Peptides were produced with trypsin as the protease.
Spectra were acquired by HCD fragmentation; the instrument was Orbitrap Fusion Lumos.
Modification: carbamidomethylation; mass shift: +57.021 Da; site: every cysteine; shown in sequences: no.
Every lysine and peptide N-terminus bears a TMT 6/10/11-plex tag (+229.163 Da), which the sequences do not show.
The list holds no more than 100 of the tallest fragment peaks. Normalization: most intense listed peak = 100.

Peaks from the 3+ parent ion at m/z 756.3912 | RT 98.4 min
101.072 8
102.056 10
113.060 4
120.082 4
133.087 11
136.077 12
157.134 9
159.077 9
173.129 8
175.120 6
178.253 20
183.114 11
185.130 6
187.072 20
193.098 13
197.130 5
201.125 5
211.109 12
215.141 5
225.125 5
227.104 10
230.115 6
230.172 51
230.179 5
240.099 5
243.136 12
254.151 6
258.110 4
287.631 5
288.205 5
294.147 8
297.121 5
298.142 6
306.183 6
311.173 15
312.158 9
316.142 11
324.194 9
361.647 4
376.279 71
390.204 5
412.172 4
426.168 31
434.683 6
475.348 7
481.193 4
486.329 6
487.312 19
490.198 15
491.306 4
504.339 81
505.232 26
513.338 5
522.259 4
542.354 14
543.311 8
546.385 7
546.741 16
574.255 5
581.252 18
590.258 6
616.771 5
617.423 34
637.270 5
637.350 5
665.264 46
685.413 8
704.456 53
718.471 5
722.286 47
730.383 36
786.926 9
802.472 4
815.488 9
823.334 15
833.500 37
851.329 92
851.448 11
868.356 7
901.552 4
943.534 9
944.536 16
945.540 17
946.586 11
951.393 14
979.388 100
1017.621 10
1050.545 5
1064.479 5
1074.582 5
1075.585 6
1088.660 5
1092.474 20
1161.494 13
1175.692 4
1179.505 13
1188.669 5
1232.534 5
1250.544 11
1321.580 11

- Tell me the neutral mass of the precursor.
  2266.152 Da, obtained as 3 × (m/z − 1.00728).

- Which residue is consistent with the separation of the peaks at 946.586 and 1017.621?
  Gap 71.035: alanine (A), residue mass 71.037.

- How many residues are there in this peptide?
  It has 16 residues.

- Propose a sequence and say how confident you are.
    CDCGEQLSAALESIQK, confident, 99%

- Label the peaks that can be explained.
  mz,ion
376.28,y1
504.34,y2
617.42,y3
704.46,y4
833.50,y5
946.59,y6
1017.62,y7
1088.66,y8
1175.69,y9
390.20,b1
505.23,b2
665.26,b3
722.29,b4
851.33,b5
979.39,b6
1092.47,b7
1179.51,b8
1250.54,b9
1321.58,b10
486.33,y2-H2O
487.31,y2-NH3
815.49,y5-H2O
1161.49,b8-H2O
1232.53,b9-H2O
637.27,a3
823.33,a5
951.39,a6
1064.48,a7
157.13,internal-AL-CO
159.08,internal-SA
173.13,internal-LS-CO
183.11,internal-LS-H2O
185.13,internal-AL
187.07,internal-GE
201.13,internal-LS
215.14,internal-LE-CO
225.13,internal-LE-H2O
230.12,internal-SAA
240.10,internal-EQ-H2O
243.14,internal-LE
258.11,internal-EQ
101.07,immonium Q
102.06,immonium E
230.17,cleaved tag